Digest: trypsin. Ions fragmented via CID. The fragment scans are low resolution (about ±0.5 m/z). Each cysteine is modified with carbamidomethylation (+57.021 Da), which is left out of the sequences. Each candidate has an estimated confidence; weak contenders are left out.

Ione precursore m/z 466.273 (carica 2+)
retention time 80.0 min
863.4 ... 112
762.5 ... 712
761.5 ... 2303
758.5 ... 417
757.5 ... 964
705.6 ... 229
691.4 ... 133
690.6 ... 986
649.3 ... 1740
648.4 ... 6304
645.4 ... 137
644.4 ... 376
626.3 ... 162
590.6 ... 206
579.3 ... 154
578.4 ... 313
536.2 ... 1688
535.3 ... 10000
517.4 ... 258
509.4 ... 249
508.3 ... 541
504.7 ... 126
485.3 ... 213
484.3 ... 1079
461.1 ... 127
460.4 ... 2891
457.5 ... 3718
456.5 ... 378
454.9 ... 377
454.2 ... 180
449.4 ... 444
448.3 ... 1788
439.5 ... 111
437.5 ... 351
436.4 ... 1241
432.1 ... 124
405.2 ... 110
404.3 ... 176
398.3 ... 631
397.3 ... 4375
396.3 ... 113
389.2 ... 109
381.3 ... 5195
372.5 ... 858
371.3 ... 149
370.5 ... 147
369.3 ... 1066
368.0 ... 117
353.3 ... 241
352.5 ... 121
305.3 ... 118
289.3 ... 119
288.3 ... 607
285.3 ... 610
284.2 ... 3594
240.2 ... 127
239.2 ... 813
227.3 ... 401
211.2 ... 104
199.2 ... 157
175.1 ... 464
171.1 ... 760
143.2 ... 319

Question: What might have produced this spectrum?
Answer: GLLLSCIR (high, 98%)

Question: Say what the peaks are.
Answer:
* 535.3 = y4
* 648.4 = y5
* 381.3 = y6++
* 397.3 = b4
* 457.5 = precursor-H2O++
* 284.2 = b3
* 761.5 = y6
* 448.3 = y3
* 649.3 = y5 isotope
* 536.2 = y4 isotope
* 484.3 = b5
* 369.3 = a4
* 757.5 = b7
* 372.5 = y6-H2O++
* 171.1 = b2
* 762.5 = y6 isotope
* 398.3 = b4 isotope
* 288.3 = y2
* 175.1 = y1
* 449.4 = y3 isotope
* 758.5 = b7 isotope
* 644.4 = b6
* 143.2 = a2
* 517.4 = y4-H2O
* 485.3 = b5 isotope
* 645.4 = b6 isotope

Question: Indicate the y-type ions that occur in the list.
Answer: y1, y2, y3, y4, y5 and y6.

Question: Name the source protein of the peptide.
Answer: 2-oxoisovalerate dehydrogenase subunit beta, mitochondrial (CGI_10011089, K1QL54), residues 206 to 213 (not unique: other genes encoding it, 4).

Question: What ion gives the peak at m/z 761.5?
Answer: You are looking at y6 at m/z 761.5, which corresponds to the last 6 residues (LLSCIR), charge 1+.

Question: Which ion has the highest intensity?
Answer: m/z: 535.3 | Ion: y4 | Description: the last 4 residues (SCIR), charge 1+